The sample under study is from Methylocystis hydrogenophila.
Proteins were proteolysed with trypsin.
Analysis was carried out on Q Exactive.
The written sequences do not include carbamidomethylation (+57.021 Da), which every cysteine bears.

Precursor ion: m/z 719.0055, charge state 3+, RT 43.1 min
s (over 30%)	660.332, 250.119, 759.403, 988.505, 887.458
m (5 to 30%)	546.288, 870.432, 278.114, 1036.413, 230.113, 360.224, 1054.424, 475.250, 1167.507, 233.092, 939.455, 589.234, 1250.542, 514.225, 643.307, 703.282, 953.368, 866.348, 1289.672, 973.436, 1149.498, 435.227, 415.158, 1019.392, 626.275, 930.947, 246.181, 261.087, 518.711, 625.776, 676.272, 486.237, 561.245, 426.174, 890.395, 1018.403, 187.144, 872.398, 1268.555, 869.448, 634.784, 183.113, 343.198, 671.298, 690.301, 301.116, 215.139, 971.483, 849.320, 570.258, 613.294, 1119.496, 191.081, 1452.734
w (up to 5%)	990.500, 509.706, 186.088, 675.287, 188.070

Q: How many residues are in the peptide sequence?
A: The peptide is 19 residues long.

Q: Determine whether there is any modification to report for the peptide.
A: The answer is no.

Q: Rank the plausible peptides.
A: NYSSNHYSTLTQVNADNVK
Probability correct: 99%
Other possibilities: none

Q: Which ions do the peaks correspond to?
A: 246.18 y2, 360.22 y3, 475.25 y4, 546.29 y5, 660.33 y6, 759.40 y7, 887.46 y8, 988.51 y9, 1289.67 y12, 1452.73 y13, 939.46 y17^2, 278.11 b2, 703.28 b6, 866.35 b7, 953.37 b8, 1054.42 b9, 1167.51 b10, 1268.56 b11, 634.78 b11^2, 343.20 y3-NH3, 643.31 y6-NH3, 869.45 y8-H2O, 870.43 y8-NH3, 435.23 y8-H2O^2, 971.48 y9-NH3, 930.95 y17-NH3^2, 261.09 b2-NH3, 849.32 b7-NH3, 1036.41 b9-H2O, 518.71 b9-H2O^2, 1149.50 b10-H2O, 1250.54 b11-H2O, 625.78 b11-H2O^2, 690.30 b12-NH3^2, 250.12 a2, 675.29 a6, 186.09 internal-NA, 187.14 internal-TL-CO, 215.14 internal-TL, 230.11 internal-TQ, 301.12 internal-NAD, 415.16 internal-NADN, 426.17 internal-SSNH, 626.28 b11-H2O^2 M+1

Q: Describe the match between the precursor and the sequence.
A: Expected m/z 719.0065; deviation -1.4 ppm.

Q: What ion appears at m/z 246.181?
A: The ion observed at m/z 246.181 is y2. It represents the last 2 residues (VK), charge 1+.

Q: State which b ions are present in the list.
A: b2, b6, b7, b8, b9, b10 and b11.